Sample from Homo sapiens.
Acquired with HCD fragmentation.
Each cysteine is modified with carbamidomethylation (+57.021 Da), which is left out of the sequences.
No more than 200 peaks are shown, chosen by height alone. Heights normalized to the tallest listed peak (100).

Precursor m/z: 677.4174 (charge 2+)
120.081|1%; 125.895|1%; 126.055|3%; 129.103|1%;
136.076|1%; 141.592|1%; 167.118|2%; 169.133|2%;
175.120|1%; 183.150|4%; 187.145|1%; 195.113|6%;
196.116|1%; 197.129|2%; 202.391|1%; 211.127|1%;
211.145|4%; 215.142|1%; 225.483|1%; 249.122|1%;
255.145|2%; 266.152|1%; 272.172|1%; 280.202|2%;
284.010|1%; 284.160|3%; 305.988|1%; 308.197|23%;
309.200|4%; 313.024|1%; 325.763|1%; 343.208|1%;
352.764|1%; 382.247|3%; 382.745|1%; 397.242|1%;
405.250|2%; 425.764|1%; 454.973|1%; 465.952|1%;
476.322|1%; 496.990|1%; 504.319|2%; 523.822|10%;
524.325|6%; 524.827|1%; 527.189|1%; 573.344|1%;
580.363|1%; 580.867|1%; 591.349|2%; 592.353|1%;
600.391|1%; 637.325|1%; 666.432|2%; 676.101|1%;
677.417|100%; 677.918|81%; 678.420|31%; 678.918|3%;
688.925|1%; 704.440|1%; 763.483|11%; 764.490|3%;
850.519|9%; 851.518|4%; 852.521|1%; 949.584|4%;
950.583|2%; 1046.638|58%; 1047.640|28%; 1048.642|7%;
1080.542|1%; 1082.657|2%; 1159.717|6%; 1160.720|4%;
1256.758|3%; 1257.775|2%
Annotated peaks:
167.118,a2
169.133,int. PV-CO
175.120,y1
183.150,int. PI-CO
195.113,b2
196.116,b2 13C
197.129,int. PV
211.145,int. PI
255.145,y2-NH3
266.152,int. PVS-H2O
272.172,y2
280.202,a3
284.160,int. PVS
308.197,b3
309.200,b3 13C
343.208,y3
382.247,y7^2
382.745,y7^2 13C
397.242,int. IPVS
405.250,b4
425.764,y8^2
476.322,a5
504.319,b5
523.822,y10^2
524.325,y10^2 13C
524.827,y10^2 13C2
573.344,b6-H2O
580.363,y11^2
580.867,y11^2 13C
591.349,b6
592.353,b6 13C
666.432,y6
677.417,parent^2
677.918,parent^2 13C
678.420,parent^2 13C2
678.918,parent^2 13C3
763.483,y7
764.490,y7 13C
850.519,y8
851.518,y8 13C
852.521,y8 13C2
949.584,y9
950.583,y9 13C
1046.638,y10
1047.640,y10 13C
1048.642,y10 13C2
1082.657,b11
1159.717,y11
1160.720,y11 13C
Possible peptides:
#1 PPIPVSPPILAPR (99%)
Formula: C65H108N16O15
Monoisotopic mass: 1352.8180 Da
Bonds covered: 9 of 12
Species: Homo sapiens
Precursor neutral mass: 1352.820 Da
Order not fixed by the main ion series: P8-L10